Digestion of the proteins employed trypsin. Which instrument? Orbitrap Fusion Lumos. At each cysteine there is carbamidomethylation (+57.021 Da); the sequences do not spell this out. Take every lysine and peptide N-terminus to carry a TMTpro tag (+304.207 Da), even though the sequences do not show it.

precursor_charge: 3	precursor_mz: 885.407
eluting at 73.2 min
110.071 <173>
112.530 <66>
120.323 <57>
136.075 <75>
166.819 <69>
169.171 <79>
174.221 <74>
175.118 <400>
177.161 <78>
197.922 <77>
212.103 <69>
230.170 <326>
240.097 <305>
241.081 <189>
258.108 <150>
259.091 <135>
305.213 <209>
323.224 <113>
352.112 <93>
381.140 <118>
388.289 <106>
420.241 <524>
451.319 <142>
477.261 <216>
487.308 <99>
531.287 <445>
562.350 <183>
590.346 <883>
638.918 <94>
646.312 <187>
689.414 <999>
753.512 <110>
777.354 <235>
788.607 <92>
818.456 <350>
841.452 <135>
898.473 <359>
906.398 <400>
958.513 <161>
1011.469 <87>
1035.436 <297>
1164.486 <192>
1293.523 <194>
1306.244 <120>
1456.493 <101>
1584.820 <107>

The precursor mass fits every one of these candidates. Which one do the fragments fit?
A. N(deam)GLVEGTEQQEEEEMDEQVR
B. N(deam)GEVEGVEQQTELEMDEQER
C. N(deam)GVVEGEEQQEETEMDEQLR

A, i.e. N(deam)GLVEGTEQQEEEEMDEQVR.

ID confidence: 0.99
What each peak is: [(175.118, "y1"), (240.097, "EQ-H2O internal"), (241.081, "EE-H2O internal"), (258.108, "EQ internal"), (259.091, "EE internal"), (305.213, "cleaved tag"), (420.241, "b1"), (477.261, "b2"), (531.287, "y4"), (562.350, "a3"), (590.346, "b3"), (646.312, "y5"), (689.414, "b4"), (777.354, "y6"), (818.456, "b5"), (906.398, "y7"), (958.513, "b7-H2O"), (1035.436, "y8"), (1164.486, "y9"), (1293.523, "y10")]